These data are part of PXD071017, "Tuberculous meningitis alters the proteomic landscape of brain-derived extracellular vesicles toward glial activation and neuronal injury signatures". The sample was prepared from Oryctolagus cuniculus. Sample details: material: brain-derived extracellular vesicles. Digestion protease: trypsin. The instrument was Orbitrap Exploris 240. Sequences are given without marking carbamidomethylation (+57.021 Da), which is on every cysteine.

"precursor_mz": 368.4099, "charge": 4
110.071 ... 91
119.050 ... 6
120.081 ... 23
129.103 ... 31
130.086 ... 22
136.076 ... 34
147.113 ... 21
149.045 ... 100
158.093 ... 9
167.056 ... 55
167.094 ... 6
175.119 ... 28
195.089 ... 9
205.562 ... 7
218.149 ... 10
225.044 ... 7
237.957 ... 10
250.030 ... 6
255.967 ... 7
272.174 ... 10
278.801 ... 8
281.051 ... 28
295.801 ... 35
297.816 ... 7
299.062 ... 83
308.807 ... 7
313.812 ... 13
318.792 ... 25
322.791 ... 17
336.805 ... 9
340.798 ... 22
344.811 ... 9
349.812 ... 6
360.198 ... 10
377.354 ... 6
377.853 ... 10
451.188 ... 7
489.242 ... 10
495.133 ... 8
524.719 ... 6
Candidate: LDGHFCDHEQGR, probable
Modifications: only the fixed ones
Molecular formula: C60H87N21O21S
Calculated mass: 1469.6106 Da
Share of listed intensity explained: 23%
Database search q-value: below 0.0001
From protein: ADAM metallopeptidase domain 11 (ADAM11, A0A5F9DW30)
Position in protein: 572-583
Precursor neutral mass: 1469.610 Da
Residues whose order the peaks leave open: L1-H4, C6-H8, Q10-G11
Peak assignments: immonium H = 110.071 | immonium F = 120.081 | y1-NH3 = 158.093 | y1 = 175.119 | y3 = 360.198 | y7^2 = 451.188 | y4 = 489.242 | y8^2 = 524.719